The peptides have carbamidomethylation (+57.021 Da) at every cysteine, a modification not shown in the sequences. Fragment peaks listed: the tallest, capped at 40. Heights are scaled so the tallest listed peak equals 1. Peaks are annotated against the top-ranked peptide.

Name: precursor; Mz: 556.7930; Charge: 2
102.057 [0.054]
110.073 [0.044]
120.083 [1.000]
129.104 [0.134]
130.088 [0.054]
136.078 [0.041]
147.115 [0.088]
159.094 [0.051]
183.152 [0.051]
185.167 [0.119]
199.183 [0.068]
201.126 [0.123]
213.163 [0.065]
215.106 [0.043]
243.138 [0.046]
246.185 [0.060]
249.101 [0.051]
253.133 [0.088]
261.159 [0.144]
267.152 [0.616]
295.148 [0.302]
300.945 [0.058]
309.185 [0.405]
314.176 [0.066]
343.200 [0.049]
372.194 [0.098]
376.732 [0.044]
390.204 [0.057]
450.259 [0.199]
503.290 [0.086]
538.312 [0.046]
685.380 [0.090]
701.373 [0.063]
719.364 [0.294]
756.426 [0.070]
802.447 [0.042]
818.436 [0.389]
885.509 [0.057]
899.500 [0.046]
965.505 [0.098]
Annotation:
147.115  y1 +K
261.159  y2 +N
390.204  y3 +E
503.290  y4 +L
719.364  y6 +SE
818.436  y7 +V
965.505  y8 +F
295.148  b2 +FF
129.104  y1-H2O
130.088  y1-NH3
372.194  y3-H2O
267.152  a2
243.138  int EL
102.057  imm(E)
120.083  imm(F)
Shortlist:
1. FFVSELENK (prob. 0.99)
Mods: none
Calculated monoisotopic mass: 1111.5550 Da
Error: +14.8 ppm
Explained intensity: 63%
Bonds covered: 7 of 8
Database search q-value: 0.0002
Protein's organism: Carnobacterium maltaromaticum
Measured neutral mass: 1111.571 Da
Order not fixed by the main ion series: S4-E5

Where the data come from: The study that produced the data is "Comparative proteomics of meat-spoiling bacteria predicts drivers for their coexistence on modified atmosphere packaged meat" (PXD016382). The proteins underwent trypsin digestion. Tandem mass spectra were obtained on Q Exactive HF-X by means of HCD fragmentation.